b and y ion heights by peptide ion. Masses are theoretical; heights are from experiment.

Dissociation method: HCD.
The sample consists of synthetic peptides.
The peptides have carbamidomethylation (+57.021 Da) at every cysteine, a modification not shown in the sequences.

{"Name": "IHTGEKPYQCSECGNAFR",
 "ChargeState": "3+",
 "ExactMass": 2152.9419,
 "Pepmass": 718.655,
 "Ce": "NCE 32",
 "MZ": [175.119, 251.150, 322.187, 352.198, 393.224, 507.267, 564.289, 724.320, 744.803, 808.851, 853.362, 901.883, 940.394, 952.407, 1020.936, 1100.425, 1228.483, 1391.547, 1488.599],
 "height": [12, 100, 5, 11, 6, 5, 18, 31, 21, 21, 23, 26, 39, 81, 5, 46, 16, 10, 67],
 "ann": ["y1", "b2", "y2", "b3", "y3", "y4", "y5", "y6", "y12²⁺", "y13²⁺", "y7", "y15²⁺", "y8", "y16²⁺", "y17²⁺", "y9", "y10", "y11", "y12"]}

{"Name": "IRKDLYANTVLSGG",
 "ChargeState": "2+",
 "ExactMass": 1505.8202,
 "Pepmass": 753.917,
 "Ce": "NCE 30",
 "MZ": [133.061, 220.093, 270.192, 333.177, 487.775, 513.314, 538.298, 587.833, 626.398, 644.375, 687.891, 789.462, 860.499, 974.542, 1075.589, 1174.658, 1287.742],
 "height": [14, 69, 8, 41, 12, 15, 64, 100, 22, 68, 34, 34, 27, 24, 17, 76, 25],
 "ann": ["y2", "y3", "b2", "y4", "b8²⁺", "b4", "b9²⁺", "b10²⁺", "b5", "b11²⁺", "b12²⁺", "b6", "b7", "b8", "b9", "b10", "b11"]}

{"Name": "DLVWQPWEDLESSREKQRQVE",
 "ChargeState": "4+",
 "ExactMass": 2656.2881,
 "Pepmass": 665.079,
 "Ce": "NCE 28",
 "MZ": [148.060, 229.118, 328.187, 514.266, 623.829, 640.313, 642.325, 659.347, 666.990, 672.664, 688.350, 709.676, 715.350, 744.892, 777.377, 802.405, 810.400, 866.927, 959.966, 999.981, 1008.493, 1064.011, 1072.522],
 "height": [3, 42, 15, 3, 5, 2, 2, 2, 2, 70, 6, 46, 7, 6, 10, 10, 5, 13, 7, 2, 100, 5, 6],
 "ann": ["y1", "b2", "b3", "b4", "y10²⁺", "y15³⁺", "b5", "y5", "b16³⁺", "y16³⁺", "y11²⁺", "b17³⁺", "y17³⁺", "y12²⁺", "y18³⁺", "y13²⁺", "y19³⁺", "y14²⁺", "y15²⁺", "b16²⁺", "y16²⁺", "b17²⁺", "y17²⁺"]}

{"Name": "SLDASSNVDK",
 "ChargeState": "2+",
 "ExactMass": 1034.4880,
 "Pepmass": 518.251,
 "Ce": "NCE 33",
 "MZ": [147.113, 201.123, 262.140, 316.150, 361.208, 387.187, 475.251, 562.283, 649.315, 835.379],
 "height": [19, 28, 33, 15, 17, 4, 15, 26, 100, 6],
 "ann": ["y1", "b2", "y2", "b3", "y3", "b4", "y4", "y5", "y6", "y8"]}

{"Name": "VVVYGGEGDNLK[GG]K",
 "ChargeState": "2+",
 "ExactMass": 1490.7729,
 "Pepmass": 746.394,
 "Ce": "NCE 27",
 "MZ": [147.113, 199.144, 298.213, 389.251, 461.276, 487.749, 502.335, 516.259, 518.297, 597.791, 616.378, 647.325, 696.859, 704.361, 731.405, 788.426, 917.469, 974.490, 1031.512, 1103.537, 1194.575, 1293.643, 1345.675],
 "height": [9, 84, 43, 13, 5, 3, 5, 11, 2, 42, 10, 46, 4, 4, 4, 25, 10, 30, 100, 3, 89, 41, 3],
 "ann": ["y1", "b2", "b3", "y2", "b4", "y8²⁺", "y3", "y9²⁺", "b5", "y10²⁺", "y4", "y11²⁺", "y12²⁺", "b7", "y5", "y6", "y7", "y8", "y9", "b11", "y10", "y11", "b12"]}

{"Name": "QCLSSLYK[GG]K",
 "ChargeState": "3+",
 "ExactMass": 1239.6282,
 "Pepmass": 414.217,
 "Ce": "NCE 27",
 "MZ": [147.113, 276.661, 289.096, 389.251, 402.181, 489.213, 552.314, 576.245, 665.398, 752.430, 839.462],
 "height": [20, 8, 13, 45, 12, 6, 100, 20, 17, 14, 9],
 "ann": ["y1", "y3²⁺", "b2", "y2", "b3", "b4", "y3", "b5", "y4", "y5", "y6"]}

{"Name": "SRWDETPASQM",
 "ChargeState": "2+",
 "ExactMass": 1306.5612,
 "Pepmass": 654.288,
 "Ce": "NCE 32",
 "MZ": [150.058, 244.140, 278.117, 365.149, 388.172, 430.220, 436.698, 472.217, 515.733, 533.239, 545.247, 674.289, 775.337, 872.390, 943.427, 1030.459, 1158.517],
 "height": [15, 8, 12, 8, 3, 3, 12, 8, 5, 23, 19, 36, 100, 3, 54, 28, 9],
 "ann": ["y1", "b2", "y2", "y3", "b6²⁺", "b3", "b7²⁺", "b8²⁺", "b9²⁺", "y5", "b4", "b5", "b6", "b7", "b8", "b9", "b10"]}